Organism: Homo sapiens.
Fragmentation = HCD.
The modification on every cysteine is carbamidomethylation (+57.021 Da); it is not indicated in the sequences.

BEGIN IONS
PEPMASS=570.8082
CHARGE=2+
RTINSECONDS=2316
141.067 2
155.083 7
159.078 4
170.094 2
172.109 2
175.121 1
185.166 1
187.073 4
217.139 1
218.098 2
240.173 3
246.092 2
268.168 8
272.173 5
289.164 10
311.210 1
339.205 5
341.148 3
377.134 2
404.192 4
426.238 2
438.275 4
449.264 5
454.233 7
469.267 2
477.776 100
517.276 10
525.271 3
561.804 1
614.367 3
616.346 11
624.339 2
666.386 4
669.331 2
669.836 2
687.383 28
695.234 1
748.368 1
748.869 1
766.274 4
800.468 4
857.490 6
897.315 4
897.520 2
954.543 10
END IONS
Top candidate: GEPGIAVLDNR
Probability: 0.99
Modifications: none
Theoretical neutral mass: 1139.5935 Da
Mass error: +7.3 ppm
Matched intensity: 82%
Backbone bonds with an ion: 9 of 10
Species: Homo sapiens
Observed mass: 1139.602 Da
Order not fixed by the main ion series: G1-E2
Peak identities: 175.121 = y1+, 289.164 = y2+, 404.192 = y3+, 517.276 = y4+, 616.346 = y5+, 687.383 = y6+, 800.468 = y7+, 857.490 = y8+, 954.543 = y9+, 477.776 = y9++, 187.073 = b2+, 341.148 = b4+, 454.233 = b5+, 525.271 = b6+, 624.339 = b7+, 469.267 = y9-NH3++, 159.078 = a2+, 426.238 = a5+, 561.804 = parent-H2O++, 155.083 = internal-PG, 268.168 = internal-PGI, 339.205 = internal-PGIA, 438.275 = internal-PGIAV